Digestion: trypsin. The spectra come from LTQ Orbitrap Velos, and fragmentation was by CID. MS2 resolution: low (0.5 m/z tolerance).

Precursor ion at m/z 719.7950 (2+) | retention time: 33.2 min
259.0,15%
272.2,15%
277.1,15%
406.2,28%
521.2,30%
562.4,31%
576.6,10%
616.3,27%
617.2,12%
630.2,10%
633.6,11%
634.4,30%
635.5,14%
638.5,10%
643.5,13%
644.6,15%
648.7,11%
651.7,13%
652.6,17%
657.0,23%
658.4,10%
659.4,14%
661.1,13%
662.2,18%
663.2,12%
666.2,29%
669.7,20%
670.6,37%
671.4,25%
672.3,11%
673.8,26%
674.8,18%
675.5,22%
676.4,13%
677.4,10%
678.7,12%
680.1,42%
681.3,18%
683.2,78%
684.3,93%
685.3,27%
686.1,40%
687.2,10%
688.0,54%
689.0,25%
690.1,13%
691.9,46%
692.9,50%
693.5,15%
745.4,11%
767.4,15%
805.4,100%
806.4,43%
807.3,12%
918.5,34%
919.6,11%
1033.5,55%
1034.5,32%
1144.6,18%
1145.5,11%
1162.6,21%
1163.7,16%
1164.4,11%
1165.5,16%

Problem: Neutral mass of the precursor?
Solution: 1437.575 Da, from (m/z − 1.00728) × 2.

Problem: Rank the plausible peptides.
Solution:
#1 M[+15.9949]EEDIY[+79.9663]TNLSK, high

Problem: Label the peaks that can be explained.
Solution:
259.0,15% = b2-H2O
272.2,15% = ?
277.1,15% = b2
406.2,28% = b3
521.2,30% = b4
562.4,31% = y5
576.6,10% = ?
616.3,27% = b5-H2O
617.2,12% = b5-H2O 13C
630.2,10% = ?
633.6,11% = ?
634.4,30% = b5
635.5,14% = b5 13C
638.5,10% = ?
643.5,13% = ?
644.6,15% = ?
648.7,11% = ?
651.7,13% = ?
652.6,17% = ?
657.0,23% = ?
658.4,10% = ?
659.4,14% = ?
661.1,13% = ?
662.2,18% = ?
663.2,12% = ?
666.2,29% = ?
669.7,20% = ?
670.6,37% = ?
671.4,25% = ?
672.3,11% = ?
673.8,26% = ?
674.8,18% = ?
675.5,22% = ?
676.4,13% = ?
677.4,10% = ?
678.7,12% = ?
680.1,42% = ?
681.3,18% = ?
683.2,78% = ?
684.3,93% = ?
685.3,27% = ?
686.1,40% = ?
687.2,10% = ?
688.0,54% = ?
689.0,25% = ?
690.1,13% = ?
691.9,46% = ?
692.9,50% = ?
693.5,15% = ?
745.4,11% = ?
767.4,15% = ?
805.4,100% = y6
806.4,43% = y6 13C
807.3,12% = ?
918.5,34% = y7
919.6,11% = y7 13C
1033.5,55% = y8
1034.5,32% = y8 13C
1144.6,18% = y9-H2O
1145.5,11% = ?
1162.6,21% = y9
1163.7,16% = y9 13C
1164.4,11% = ?
1165.5,16% = ?